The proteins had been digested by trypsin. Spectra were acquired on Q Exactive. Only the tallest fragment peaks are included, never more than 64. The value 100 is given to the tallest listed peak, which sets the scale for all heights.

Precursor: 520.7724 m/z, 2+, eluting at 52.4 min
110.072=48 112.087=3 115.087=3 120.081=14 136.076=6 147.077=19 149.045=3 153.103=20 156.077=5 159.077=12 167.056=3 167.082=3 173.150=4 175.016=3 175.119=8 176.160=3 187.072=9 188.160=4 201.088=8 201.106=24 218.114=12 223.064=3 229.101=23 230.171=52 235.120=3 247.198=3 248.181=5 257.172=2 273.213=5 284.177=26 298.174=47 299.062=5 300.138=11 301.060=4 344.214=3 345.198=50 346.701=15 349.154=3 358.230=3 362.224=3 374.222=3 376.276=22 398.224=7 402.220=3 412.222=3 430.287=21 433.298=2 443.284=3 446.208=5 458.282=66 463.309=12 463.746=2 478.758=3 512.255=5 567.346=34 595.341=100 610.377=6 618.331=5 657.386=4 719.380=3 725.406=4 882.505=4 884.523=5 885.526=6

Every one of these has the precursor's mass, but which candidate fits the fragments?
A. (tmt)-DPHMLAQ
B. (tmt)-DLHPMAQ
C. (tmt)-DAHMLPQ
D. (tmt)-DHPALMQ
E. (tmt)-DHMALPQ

The answer is B, (tmt)-DLHPMAQ. The counts of b and y ions that match are 4 for A, 9 for B, 2 for C, 2 for D and 2 for E.

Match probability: 0.98
Annotated peaks: 147.08 = y1 | 218.11 = y2 | 349.15 = y3 | 446.21 = y4 | 345.20 = b1 | 458.28 = b2 | 595.34 = b3 | 346.70 = b4++ | 412.22 = b5++ | 201.09 = y2-NH3 | 430.29 = a2 | 567.35 = a3 | 201.11 = internal PM-CO | 229.10 = internal PM | 235.12 = internal HP | 300.14 = internal PMA | 110.07 = Imm-H | 230.17 = tag ion